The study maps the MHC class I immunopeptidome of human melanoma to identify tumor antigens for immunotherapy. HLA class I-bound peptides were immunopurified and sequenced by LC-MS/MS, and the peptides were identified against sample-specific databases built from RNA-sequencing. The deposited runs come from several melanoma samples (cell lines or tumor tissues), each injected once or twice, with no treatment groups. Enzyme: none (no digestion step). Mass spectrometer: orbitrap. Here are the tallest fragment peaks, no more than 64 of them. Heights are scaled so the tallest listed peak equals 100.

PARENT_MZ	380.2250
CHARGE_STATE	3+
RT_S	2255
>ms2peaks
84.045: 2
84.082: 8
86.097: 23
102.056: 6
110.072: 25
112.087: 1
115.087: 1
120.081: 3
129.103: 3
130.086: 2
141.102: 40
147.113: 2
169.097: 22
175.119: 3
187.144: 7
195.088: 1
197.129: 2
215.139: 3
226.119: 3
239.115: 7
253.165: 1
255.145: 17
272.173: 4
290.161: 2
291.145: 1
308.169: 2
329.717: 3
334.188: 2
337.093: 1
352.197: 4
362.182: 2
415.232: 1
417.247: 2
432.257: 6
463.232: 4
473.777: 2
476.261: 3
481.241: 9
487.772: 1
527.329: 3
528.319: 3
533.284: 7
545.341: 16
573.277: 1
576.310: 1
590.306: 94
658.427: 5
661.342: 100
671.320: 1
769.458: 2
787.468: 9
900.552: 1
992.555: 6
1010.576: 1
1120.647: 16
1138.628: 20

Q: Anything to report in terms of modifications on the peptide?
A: No, there is none to report.

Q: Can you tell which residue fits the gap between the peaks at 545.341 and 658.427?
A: The gap is 113.086, which matches leucine or isoleucine (L/I), residue mass 113.084.

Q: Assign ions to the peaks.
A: y(1)+ = 147.113, y(3)+ = 432.257, y(4)+ = 545.341, y(5)+ = 658.427, y(5)++ = 329.717, y(6)+ = 787.468, y(7)+ = 900.552, b(2)+ = 239.115, b(3)+ = 352.197, b(4)+ = 481.241, b(8)+ = 992.555, y(1)-H2O+ = 129.103, y(1)-NH3+ = 130.086, y(3)-NH3+ = 415.232, y(4)-H2O+ = 527.329, y(4)-NH3+ = 528.319, y(6)-H2O+ = 769.458, b(3)-H2O+ = 334.188, b(4)-H2O+ = 463.232, b(5)-H2O+ = 576.310, b(8)-H2O++ = 487.772, immonium E-H2O = 84.045, immonium K-NH3 = 84.082, immonium L/I = 86.097, immonium E = 102.056, immonium H = 110.072, immonium R-NH3 = 112.087

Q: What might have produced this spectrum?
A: {"HTIEILREK": "firm, 99%"}

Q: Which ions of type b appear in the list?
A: b2, b3, b4 and b8.

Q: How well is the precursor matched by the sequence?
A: Expected m/z 380.2241; deviation +2.2 ppm.

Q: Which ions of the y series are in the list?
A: y1, y3, y4, y5, y6 and y7.

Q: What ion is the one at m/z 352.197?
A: You are looking at b(3)+ at m/z 352.197, which corresponds to the first 3 residues (HTI), charge 1+.